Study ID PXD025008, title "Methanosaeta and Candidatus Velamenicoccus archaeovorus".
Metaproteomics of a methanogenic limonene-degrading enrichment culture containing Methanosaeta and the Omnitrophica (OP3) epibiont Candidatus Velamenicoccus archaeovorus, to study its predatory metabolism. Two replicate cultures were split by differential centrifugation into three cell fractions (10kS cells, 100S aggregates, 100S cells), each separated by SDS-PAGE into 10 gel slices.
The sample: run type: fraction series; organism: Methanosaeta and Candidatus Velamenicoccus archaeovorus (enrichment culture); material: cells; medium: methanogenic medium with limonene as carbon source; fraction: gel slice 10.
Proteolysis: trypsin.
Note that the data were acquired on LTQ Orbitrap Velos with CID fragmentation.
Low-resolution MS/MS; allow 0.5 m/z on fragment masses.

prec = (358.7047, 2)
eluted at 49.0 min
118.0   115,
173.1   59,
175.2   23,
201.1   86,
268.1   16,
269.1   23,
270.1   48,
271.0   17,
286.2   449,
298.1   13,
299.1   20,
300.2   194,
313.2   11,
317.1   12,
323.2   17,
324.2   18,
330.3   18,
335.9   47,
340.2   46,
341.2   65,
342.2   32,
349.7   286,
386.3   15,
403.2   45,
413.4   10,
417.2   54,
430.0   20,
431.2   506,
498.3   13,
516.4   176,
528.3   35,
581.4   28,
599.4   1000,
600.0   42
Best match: SLVMPAV
Posterior probability: 99%
Also possible: -
Molecular formula: C32H57N7O9S
Calculated mass: 715.3938 Da
Mass error: +1.4 ppm
Bond coverage: 5 of 6
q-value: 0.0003
Measured neutral mass: 715.395 Da
Order not shown by the fragments: S1-L2
Marked peaks:
y1: 118.0
y3: 286.2
y4: 417.2
y5: 516.4
b2: 201.1
b3: 300.2
b4: 431.2
b5: 528.3
b6: 599.4
b6-H2O: 581.4
a2: 173.1
a4: 403.2
prec-H2O^2+: 349.7